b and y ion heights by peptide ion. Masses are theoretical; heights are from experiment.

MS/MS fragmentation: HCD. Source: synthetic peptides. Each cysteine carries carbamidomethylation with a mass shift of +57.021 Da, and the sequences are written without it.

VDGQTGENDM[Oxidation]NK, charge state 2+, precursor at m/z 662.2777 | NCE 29
<pre>
m/z 147.113 (I=6) "y1"
m/z 215.103 (I=56) "b2"
m/z 261.156 (I=8) "y2"
m/z 272.124 (I=10) "b3"
m/z 400.183 (I=26) "b4"
m/z 408.191 (I=9) "y3"
m/z 501.230 (I=12) "b5"
m/z 523.218 (I=9) "y4"
m/z 555.230 (I=8) "y10 2+"
m/z 637.261 (I=31) "y5"
m/z 766.304 (I=13) "y6"
m/z 823.325 (I=100) "y7"
m/z 924.373 (I=95) "y8"
m/z 1109.453 (I=16) "y10"
m/z 1224.480 (I=30) "y11"
</pre>

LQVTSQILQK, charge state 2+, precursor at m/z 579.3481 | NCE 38
<pre>
m/z 147.113 (I=80) "y1"
m/z 242.150 (I=100) "b2"
m/z 275.171 (I=24) "y2"
m/z 341.218 (I=8) "b3"
m/z 388.255 (I=40) "y3"
m/z 501.340 (I=10) "y4"
m/z 716.430 (I=15) "y6"
m/z 916.546 (I=18) "y8"
</pre>

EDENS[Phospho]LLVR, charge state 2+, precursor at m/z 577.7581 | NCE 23
<pre>
m/z 175.119 (I=100) "y1"
m/z 245.077 (I=22) "b2"
m/z 274.187 (I=90) "y2"
m/z 374.119 (I=7) "b3"
m/z 387.271 (I=86) "y3"
m/z 391.202 (I=8) "y6 2+"
m/z 455.723 (I=19) "y7 2+"
m/z 500.355 (I=22) "y4"
m/z 513.237 (I=10) "y8 2+"
m/z 667.354 (I=30) "y5"
m/z 781.397 (I=29) "y6"
m/z 910.439 (I=11) "y7"
</pre>

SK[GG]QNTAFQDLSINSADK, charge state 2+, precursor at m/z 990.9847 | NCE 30
<pre>
m/z 147.113 (I=14) "y1"
m/z 262.140 (I=21) "y2"
m/z 330.177 (I=50) "b2"
m/z 333.177 (I=22) "y3"
m/z 420.209 (I=39) "y4"
m/z 458.236 (I=68) "b3"
m/z 534.252 (I=100) "y5"
m/z 572.279 (I=19) "b4"
m/z 647.336 (I=40) "y6"
m/z 673.326 (I=16) "b5"
m/z 734.368 (I=88) "y7"
m/z 744.363 (I=22) "b6"
m/z 826.400 (I=5) "y15 2+"
m/z 847.452 (I=53) "y8"
m/z 891.432 (I=20) "b7"
m/z 947.469 (I=5) "y16 2+"
m/z 962.479 (I=69) "y9"
m/z 1019.490 (I=7) "b8"
m/z 1090.537 (I=54) "y10"
m/z 1134.517 (I=9) "b9"
m/z 1237.606 (I=97) "y11"
m/z 1247.601 (I=12) "b10"
m/z 1308.643 (I=69) "y12"
m/z 1334.634 (I=6) "b11"
m/z 1409.691 (I=43) "y13"
m/z 1447.718 (I=6) "b12"
m/z 1523.734 (I=36) "y14"
m/z 1651.792 (I=18) "y15"
</pre>

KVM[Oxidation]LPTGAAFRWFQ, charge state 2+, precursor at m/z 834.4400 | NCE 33
<pre>
m/z 147.076 (I=22) "y1"
m/z 228.171 (I=5) "b2"
m/z 294.145 (I=4) "y2"
m/z 375.206 (I=12) "b3"
m/z 488.290 (I=15) "b4"
m/z 590.799 (I=7) "y10 2+"
m/z 594.832 (I=2) "b11 2+"
m/z 636.325 (I=3) "y4"
m/z 647.341 (I=2) "y11 2+"
m/z 687.871 (I=2) "b12 2+"
m/z 743.412 (I=2) "b7"
m/z 761.405 (I=2) "b13 2+"
m/z 783.394 (I=4) "y5"
m/z 854.431 (I=6) "y6"
m/z 925.468 (I=4) "y7"
m/z 982.489 (I=9) "y8"
m/z 1083.537 (I=9) "y9"
m/z 1180.590 (I=100) "y10"
m/z 1293.674 (I=14) "y11"
m/z 1440.709 (I=5) "y12"
</pre>

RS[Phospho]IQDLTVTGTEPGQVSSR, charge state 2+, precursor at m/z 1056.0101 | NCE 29
<pre>
m/z 175.119 (I=18) "y1"
m/z 262.151 (I=6) "y2"
m/z 324.107 (I=24) "b2"
m/z 349.183 (I=12) "y3"
m/z 437.191 (I=3) "b3"
m/z 448.251 (I=7) "y4"
m/z 565.249 (I=15) "b4"
m/z 576.310 (I=2) "y5"
m/z 633.331 (I=2) "y6"
m/z 680.276 (I=49) "b5"
m/z 730.384 (I=100) "y7"
m/z 793.360 (I=20) "b6"
m/z 859.427 (I=12) "y8"
m/z 894.408 (I=6) "b7"
m/z 960.474 (I=4) "y9"
m/z 993.477 (I=12) "b8"
m/z 1017.496 (I=20) "y10"
m/z 1094.524 (I=4) "b9"
m/z 1118.544 (I=30) "y11"
m/z 1217.612 (I=12) "y12"
m/z 1318.660 (I=13) "y13"
m/z 1381.636 (I=16) "b12"
m/z 1431.744 (I=39) "y14"
m/z 1546.771 (I=9) "y15"
</pre>

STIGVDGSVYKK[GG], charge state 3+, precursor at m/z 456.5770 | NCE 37
<pre>
m/z 131.081 (I=2) "y1 2+"
m/z 189.087 (I=43) "b2"
m/z 261.156 (I=6) "y1"
m/z 359.193 (I=9) "b4"
m/z 389.251 (I=87) "y2"
m/z 458.261 (I=3) "b5"
m/z 505.269 (I=12) "y8 2+"
m/z 552.314 (I=100) "y3"
m/z 651.382 (I=23) "y4"
m/z 738.414 (I=18) "y5"
m/z 795.436 (I=24) "y6"
m/z 910.463 (I=33) "y7"
m/z 1009.531 (I=4) "y8"
m/z 1066.553 (I=9) "y9"
</pre>

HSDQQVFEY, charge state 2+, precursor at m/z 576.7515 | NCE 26
<pre>
m/z 182.081 (I=41) "y1"
m/z 298.625 (I=13) "b5 2+"
m/z 311.124 (I=11) "y2"
m/z 340.125 (I=2) "b3"
m/z 348.159 (I=25) "b6 2+"
m/z 421.693 (I=7) "b7 2+"
m/z 458.192 (I=10) "y3"
m/z 468.184 (I=5) "b4"
m/z 486.215 (I=2) "b8 2+"
m/z 596.242 (I=41) "b5"
m/z 695.311 (I=100) "b6"
m/z 842.379 (I=54) "b7"
m/z 971.422 (I=46) "b8"
</pre>

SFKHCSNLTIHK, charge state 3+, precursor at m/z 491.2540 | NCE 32
<pre>
m/z 147.113 (I=58) "y1"
m/z 235.108 (I=22) "b2"
m/z 249.655 (I=6) "y4 2+"
m/z 250.634 (I=8) "b4 2+"
m/z 284.172 (I=100) "y2"
m/z 306.197 (I=6) "y5 2+"
m/z 330.650 (I=9) "b5 2+"
m/z 363.203 (I=4) "b3"
m/z 374.166 (I=10) "b6 2+"
m/z 397.256 (I=27) "y3"
m/z 406.735 (I=3) "y7 2+"
m/z 431.187 (I=24) "b7 2+"
m/z 486.750 (I=10) "y8 2+"
m/z 487.729 (I=15) "b8 2+"
m/z 498.303 (I=81) "y4"
m/z 500.262 (I=10) "b4"
m/z 538.253 (I=21) "b9 2+"
m/z 555.280 (I=69) "y9 2+"
m/z 594.795 (I=6) "b10 2+"
m/z 611.388 (I=31) "y5"
m/z 619.327 (I=47) "y10 2+"
m/z 660.292 (I=9) "b5"
m/z 663.325 (I=14) "b11 2+"
m/z 692.861 (I=10) "y11 2+"
m/z 725.430 (I=15) "y6"
m/z 747.324 (I=9) "b6"
m/z 812.462 (I=15) "y7"
m/z 861.367 (I=13) "b7"
m/z 972.493 (I=19) "y8"
m/z 974.451 (I=6) "b8"
m/z 1075.499 (I=9) "b9"
m/z 1109.552 (I=6) "y9"
m/z 1188.583 (I=9) "b10"
</pre>

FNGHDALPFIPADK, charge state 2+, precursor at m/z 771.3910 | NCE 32
<pre>
m/z 147.113 (I=6) "y1"
m/z 262.140 (I=16) "y2"
m/z 333.177 (I=7) "y3"
m/z 426.704 (I=2) "b8 2+"
m/z 430.230 (I=100) "y4"
m/z 456.199 (I=4) "b4"
m/z 500.238 (I=1) "b9 2+"
m/z 543.314 (I=6) "y5"
m/z 571.226 (I=7) "b5"
m/z 612.325 (I=5) "y11 2+"
m/z 640.835 (I=3) "y12 2+"
m/z 642.263 (I=14) "b6"
m/z 697.857 (I=2) "y13 2+"
m/z 755.347 (I=33) "b7"
m/z 787.435 (I=22) "y7"
m/z 852.400 (I=2) "b8"
m/z 900.519 (I=4) "y8"
m/z 971.556 (I=4) "y9"
m/z 999.468 (I=12) "b9"
m/z 1086.583 (I=7) "y10"
m/z 1112.552 (I=10) "b10"
m/z 1280.663 (I=1) "y12"
</pre>